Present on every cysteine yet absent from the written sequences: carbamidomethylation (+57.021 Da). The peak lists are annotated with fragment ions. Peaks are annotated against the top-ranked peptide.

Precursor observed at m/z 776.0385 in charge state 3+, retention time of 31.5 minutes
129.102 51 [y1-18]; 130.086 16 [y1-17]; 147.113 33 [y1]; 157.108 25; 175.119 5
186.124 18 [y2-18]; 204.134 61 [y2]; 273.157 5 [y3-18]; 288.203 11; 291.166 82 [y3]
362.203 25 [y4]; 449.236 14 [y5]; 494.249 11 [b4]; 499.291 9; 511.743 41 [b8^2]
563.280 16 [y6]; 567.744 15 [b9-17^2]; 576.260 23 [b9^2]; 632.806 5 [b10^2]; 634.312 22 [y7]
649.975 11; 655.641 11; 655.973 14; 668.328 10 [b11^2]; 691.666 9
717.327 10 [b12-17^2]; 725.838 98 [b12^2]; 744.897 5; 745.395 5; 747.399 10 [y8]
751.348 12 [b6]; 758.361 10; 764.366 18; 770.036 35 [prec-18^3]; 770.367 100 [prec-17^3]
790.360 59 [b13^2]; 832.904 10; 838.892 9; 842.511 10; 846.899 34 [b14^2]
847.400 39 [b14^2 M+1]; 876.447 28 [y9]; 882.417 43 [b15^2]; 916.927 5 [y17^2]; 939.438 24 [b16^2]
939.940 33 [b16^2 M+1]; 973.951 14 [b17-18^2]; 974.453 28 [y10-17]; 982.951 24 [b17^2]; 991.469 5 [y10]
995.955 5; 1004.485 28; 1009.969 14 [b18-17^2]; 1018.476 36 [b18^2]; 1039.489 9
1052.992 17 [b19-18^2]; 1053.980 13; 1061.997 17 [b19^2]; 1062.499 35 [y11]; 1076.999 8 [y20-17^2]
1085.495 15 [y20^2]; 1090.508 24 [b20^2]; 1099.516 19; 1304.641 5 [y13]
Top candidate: RHAEQERDELADEIANSASGK
Match confidence: 0.99
Lower-ranked matches: none in contention
PTMs: none | Chemical formula: C93H152N32O38 | Calculated mass: 2325.0945 Da | Precursor error: -0.4 ppm | Share of listed intensity explained: 84% | Bond coverage: 16 of 20 | Protein match: Myosin-10 (Myh10, Q61879) | Position in protein: 1704-1724 | Protein's organism: Mus musculus | Precursor neutral mass: 2325.094 Da | Stretches of unproven order: H2-E4, Q5-E6, R7-D8

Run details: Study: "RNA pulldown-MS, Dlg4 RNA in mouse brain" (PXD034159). The sample material stems from Mus musculus. Conditions of this sample: material: brain lysate; extract: RNA pulldown eluate (biotin elution). The proteins had been digested by trypsin. Instrument for these spectra: Q Exactive HF.